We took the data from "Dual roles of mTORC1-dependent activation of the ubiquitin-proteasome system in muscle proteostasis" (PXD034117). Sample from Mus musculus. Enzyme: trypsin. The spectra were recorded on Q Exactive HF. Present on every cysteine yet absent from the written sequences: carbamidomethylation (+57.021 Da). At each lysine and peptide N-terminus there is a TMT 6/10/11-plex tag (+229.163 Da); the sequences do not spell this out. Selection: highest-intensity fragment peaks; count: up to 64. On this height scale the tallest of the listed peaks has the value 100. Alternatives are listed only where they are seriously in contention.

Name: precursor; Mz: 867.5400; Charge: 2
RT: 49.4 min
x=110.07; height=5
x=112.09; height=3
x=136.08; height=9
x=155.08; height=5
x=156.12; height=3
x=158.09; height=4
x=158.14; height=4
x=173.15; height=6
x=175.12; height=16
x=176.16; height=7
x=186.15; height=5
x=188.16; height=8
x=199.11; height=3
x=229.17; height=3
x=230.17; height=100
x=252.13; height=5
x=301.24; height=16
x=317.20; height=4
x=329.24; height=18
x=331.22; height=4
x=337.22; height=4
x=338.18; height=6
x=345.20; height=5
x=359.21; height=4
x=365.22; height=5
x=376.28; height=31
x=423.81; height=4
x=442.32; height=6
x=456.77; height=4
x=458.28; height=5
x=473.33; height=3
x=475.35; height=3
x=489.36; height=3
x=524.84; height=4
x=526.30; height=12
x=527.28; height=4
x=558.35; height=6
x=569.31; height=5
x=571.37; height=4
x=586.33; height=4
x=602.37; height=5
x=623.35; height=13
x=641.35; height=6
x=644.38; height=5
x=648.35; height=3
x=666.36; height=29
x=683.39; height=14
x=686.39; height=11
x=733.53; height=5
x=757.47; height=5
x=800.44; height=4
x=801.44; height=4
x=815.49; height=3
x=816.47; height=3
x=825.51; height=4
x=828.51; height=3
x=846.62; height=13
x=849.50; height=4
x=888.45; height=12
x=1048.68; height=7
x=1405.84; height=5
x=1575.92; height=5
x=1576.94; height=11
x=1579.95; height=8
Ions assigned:
376.28 y1
733.53 y2
846.62 y3
1048.68 y5
524.84 y5++
1405.84 y8
329.24 b1
442.32 b2
571.37 b3
686.39 b4
888.45 b6
301.24 a1
230.17 whole tag
Proposed peptide: VLEDSDLKK (very strong, 99%)
Modifications: only the fixed ones
Cleavages seen: 7 of 8
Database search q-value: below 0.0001
Protein's organism: Mus musculus
Measured neutral mass: 1733.065 Da